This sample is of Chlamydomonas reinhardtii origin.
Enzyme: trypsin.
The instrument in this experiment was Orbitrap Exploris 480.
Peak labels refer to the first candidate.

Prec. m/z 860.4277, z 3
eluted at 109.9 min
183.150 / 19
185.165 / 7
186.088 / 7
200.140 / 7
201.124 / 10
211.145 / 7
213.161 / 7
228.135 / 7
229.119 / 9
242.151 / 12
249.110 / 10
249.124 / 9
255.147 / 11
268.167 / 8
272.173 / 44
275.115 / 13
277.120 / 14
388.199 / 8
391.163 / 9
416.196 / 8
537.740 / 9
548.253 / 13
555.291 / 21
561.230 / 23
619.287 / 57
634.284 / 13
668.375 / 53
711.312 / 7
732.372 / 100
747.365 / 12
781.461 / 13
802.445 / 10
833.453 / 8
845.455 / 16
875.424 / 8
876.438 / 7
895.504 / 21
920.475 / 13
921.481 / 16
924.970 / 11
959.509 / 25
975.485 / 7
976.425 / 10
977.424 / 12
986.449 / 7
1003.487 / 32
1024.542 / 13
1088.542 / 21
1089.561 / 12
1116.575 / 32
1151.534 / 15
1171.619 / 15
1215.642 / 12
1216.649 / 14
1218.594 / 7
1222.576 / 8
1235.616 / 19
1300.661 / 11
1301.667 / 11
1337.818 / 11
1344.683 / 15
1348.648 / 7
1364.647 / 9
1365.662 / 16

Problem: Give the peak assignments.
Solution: 272.17 [y2 +PR], 548.25 [y4 +M[Oxidation]E], 619.29 [y5 +A], 732.37 [y6 +I], 845.46 [y7 +I], 959.51 [y8 +N], 1088.54 [y9 +E], 1235.62 [y10 +F], 1364.65 [y11 +E], 634.28 [b5], 747.37 [b6 +I], 875.42 [b7 +Q], 1003.49 [b9 +GA], 1116.58 [b10 +L], 1215.64 [b11 +V], 1344.68 [b12 +E], 255.15 [y2-NH3], 555.29 [y5-CH4SO], 668.38 [y6-CH4SO], 781.46 [y7-CH4SO], 895.50 [y8-CH4SO], 1024.54 [y9-CH4SO], 1171.62 [y10-CH4SO], 1218.59 [y10-NH3], 1300.66 [y11-CH4SO], 986.45 [b9-NH3], 975.49 [a9], 185.17 [int LV-CO], 186.09 [int QG], 200.14 [int NI-CO], 201.12 [int DI-CO], 213.16 [int LV], 228.14 [int NI], 229.12 [int DI], 242.15 [int IQ], 249.12 [int EF-CO], 277.12 [int EF], 391.16 [int FEN], 1216.65 [b11+i], 1301.67 [y11-CH4SO+i]

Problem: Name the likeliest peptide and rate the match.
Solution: FKENDIQGALVEFENIIAM[Oxidation]EPR [probable]